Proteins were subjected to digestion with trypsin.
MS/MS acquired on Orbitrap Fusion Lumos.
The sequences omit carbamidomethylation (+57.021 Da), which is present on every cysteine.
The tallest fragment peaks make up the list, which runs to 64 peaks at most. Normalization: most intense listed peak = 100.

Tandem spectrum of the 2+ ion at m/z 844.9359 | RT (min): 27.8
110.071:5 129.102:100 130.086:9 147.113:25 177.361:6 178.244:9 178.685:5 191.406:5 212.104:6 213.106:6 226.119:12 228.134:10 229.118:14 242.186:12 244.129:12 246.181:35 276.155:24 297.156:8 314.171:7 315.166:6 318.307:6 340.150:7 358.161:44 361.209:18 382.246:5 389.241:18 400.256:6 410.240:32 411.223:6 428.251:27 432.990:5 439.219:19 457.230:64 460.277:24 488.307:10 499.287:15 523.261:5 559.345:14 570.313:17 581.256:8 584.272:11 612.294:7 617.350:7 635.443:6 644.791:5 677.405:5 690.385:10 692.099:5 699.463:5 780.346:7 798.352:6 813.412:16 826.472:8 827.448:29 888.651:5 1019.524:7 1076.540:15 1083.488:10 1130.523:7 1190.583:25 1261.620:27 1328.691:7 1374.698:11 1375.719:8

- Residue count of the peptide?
  16 residues.

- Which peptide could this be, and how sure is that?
  ADKLANGSNQMVVDVK (prob. 0.99)

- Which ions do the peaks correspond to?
  147.113 = y1, 246.181 = y2, 361.209 = y3, 460.277 = y4, 559.345 = y5, 690.385 = y6, 1019.524 = y9, 1076.540 = y10, 1190.583 = y11, 1261.620 = y12, 1374.698 = y13, 315.166 = b3, 428.251 = b4, 499.287 = b5, 1130.523 = b11, 129.102 = y1-H2O, 130.086 = y1-NH3, 297.156 = b3-H2O, 410.240 = b4-H2O, 411.223 = b4-NH3, 400.256 = a4, 314.171 = internal-VVD

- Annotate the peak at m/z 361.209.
  m/z 361.209 represents y3, namely the last 3 residues (DVK), charge 1+.

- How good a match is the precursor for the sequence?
  Referenced to the computed m/z of 844.9354, the error is +0.5 ppm.

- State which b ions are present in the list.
  b3, b4, b5 and b11.